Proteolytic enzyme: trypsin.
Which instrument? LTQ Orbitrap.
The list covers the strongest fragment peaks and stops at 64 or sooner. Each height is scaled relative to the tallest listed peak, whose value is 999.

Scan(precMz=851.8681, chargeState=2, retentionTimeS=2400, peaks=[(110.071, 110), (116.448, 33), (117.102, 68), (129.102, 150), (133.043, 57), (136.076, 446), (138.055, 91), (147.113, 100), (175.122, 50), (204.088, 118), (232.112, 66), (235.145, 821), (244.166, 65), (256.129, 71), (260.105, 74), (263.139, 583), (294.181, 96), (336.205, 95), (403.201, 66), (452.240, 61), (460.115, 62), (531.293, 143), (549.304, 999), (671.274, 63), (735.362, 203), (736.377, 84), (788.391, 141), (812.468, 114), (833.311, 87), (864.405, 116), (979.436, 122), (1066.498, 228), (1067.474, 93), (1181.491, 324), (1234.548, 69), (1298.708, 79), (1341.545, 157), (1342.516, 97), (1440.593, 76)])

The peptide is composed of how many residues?
Number of residues: 15.

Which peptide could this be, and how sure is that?
YVVC[Carbamidomethyl]N[Deamidated]SDEGEPGTFK
P(correct): 0.95

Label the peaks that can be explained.
129.102 y1-H2O
133.043 C(cam) immonium
136.076 Y immonium
147.113 y1
232.112 int VC[Carbamidomethyl]-CO
235.145 a2
256.129 int PGT
260.105 int VC[Carbamidomethyl]
263.139 b2
294.181 y2
531.293 y5-H2O
549.304 y5
671.274 y12++
735.362 y7
864.405 y8
979.436 y9
1181.491 y11
1341.545 y12
1440.593 y13